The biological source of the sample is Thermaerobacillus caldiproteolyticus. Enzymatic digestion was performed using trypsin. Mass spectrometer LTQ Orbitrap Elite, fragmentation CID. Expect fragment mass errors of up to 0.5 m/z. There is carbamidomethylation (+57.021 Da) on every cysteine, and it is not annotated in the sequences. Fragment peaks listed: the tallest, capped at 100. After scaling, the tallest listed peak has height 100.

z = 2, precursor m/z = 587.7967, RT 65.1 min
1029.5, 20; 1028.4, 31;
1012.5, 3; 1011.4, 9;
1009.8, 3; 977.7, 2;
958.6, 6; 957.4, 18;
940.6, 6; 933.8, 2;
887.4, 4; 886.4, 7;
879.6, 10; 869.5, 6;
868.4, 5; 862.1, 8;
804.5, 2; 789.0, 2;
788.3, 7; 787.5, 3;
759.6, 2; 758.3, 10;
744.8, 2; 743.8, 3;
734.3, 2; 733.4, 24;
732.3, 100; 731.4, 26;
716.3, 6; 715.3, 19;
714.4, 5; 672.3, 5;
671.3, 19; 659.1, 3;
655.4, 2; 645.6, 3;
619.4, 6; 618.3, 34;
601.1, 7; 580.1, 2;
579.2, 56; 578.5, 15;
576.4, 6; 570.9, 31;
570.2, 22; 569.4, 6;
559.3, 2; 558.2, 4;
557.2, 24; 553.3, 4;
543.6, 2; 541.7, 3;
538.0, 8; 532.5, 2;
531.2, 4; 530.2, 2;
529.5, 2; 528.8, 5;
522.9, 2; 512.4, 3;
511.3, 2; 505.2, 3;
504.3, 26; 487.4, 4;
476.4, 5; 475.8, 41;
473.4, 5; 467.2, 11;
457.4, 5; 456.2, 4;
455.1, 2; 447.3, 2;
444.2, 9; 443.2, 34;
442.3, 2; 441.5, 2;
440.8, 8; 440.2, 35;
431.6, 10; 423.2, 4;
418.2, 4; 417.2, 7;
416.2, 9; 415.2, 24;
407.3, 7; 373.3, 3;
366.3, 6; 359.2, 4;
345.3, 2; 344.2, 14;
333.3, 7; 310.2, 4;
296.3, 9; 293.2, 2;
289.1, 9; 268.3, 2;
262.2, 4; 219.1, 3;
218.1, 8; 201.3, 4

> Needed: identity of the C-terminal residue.
K (lysine).

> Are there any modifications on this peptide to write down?
Yes, it bears cyclisation to pyroglutamate on the N-terminus.

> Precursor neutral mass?
Using (m/z − 1.00728) × 2, the mass is 1173.579 Da.

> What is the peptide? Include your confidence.
[Gln->pyro-Glu]-QLAFNNSQAAK (very strong)

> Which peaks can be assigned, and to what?
y7 at 732.3 | prec-H2O 2+ at 579.2 | y9 2+ at 475.8 | y8 2+ at 440.2 | y6 at 618.3 | b4 at 443.2 | b10 at 1028.4 | y5 at 504.3 | b5 at 557.2 | y7 M+1 at 733.4 | a4 at 415.2 | b10 M+1 at 1029.5 | y7-NH3 at 715.3 | b6 at 671.3 | b9 at 957.4 | b7 at 758.3 | b4 M+1 at 444.2 | y3 at 289.1 | b10-NH3 at 1011.4 | b3 at 296.3 | y2 at 218.1 | y4 at 417.2 | b8 at 886.4 | b9 M+1 at 958.6 | y7-NH3 M+1 at 716.3 | y6 M+1 at 619.4 | b8-H2O at 868.4 | b6 M+1 at 672.3 | y7-H2O at 714.4 | b8 M+1 at 887.4 | b5 M+1 at 558.2 | y5 M+1 at 505.2 | b10-NH3 M+1 at 1012.5

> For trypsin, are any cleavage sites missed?
No.